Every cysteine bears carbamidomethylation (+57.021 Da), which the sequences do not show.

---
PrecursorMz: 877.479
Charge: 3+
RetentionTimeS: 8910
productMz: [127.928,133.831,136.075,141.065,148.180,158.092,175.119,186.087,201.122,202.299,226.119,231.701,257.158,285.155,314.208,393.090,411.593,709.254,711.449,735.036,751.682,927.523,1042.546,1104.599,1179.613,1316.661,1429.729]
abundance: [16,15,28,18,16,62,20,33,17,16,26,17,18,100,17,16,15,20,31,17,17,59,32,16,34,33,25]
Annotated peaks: 285.155 [b(3)+], 158.092 [a(2)+], 927.523 [y(8)+], 1179.613 [y(10)+], 186.087 [b(2)+], 1316.661 [y(11)+], 1042.546 [y(9)+], 711.449 [y(6)+], 1429.729 [y(12)+], 175.119 [y(1)+], 257.158 [a(3)+], 314.208 [ISL internal], 201.122 [IS internal]
ID: NAVLFETISLIIHHDSEPNLLVR (prob. 90%)
Calculated monoisotopic mass: 2629.4228 Da
Backbone bonds with an ion: 9 of 22
Protein match: AP-2 complex subunit alpha (AP2A2, A0ABI7W4J1)
Position in protein: 306-328
Observed mass: 2629.415 Da

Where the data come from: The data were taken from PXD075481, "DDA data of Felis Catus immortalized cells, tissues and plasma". The sample analysed here came from Felis catus. Conditions of this sample: material: brain tissue; health: healthy. Proteins were digested with trypsin. Measured on Q Exactive HF (HCD).